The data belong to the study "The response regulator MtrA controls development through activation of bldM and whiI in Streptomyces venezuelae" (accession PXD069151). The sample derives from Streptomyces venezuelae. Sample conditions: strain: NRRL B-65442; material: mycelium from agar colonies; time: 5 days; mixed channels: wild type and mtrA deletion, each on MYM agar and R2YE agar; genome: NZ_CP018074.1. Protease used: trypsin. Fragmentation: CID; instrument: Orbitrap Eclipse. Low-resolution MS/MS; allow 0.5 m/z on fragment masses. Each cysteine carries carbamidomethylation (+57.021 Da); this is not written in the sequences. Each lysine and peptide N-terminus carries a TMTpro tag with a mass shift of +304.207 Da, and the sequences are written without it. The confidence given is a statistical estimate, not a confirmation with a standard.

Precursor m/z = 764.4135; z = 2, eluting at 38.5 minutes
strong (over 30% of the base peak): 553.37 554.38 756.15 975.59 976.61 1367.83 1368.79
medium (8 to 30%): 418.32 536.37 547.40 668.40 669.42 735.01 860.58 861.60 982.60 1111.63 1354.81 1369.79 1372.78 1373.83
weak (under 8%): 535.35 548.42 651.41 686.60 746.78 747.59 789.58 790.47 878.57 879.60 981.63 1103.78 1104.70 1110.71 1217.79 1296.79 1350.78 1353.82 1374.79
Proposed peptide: LENQADQIHR
Match confidence: high, 99%
PTMs: only the fixed ones | Elemental formula: C58[13C]7H107N19[15N]2O21 | Share of listed intensity explained: 36% | Cleavages seen: 7 of 9
Peaks accounted for: [(418.32, "b1"), (535.35, "y4-H2O"), (536.37, "y4-NH3"), (547.40, "b2"), (548.42, "b2 M+1"), (553.37, "y4"), (651.41, "y5-NH3"), (668.40, "y5"), (789.58, "b4"), (860.58, "b5"), (975.59, "b6"), (981.63, "y8"), (1103.78, "b7"), (1110.71, "y9"), (1353.82, "b9")]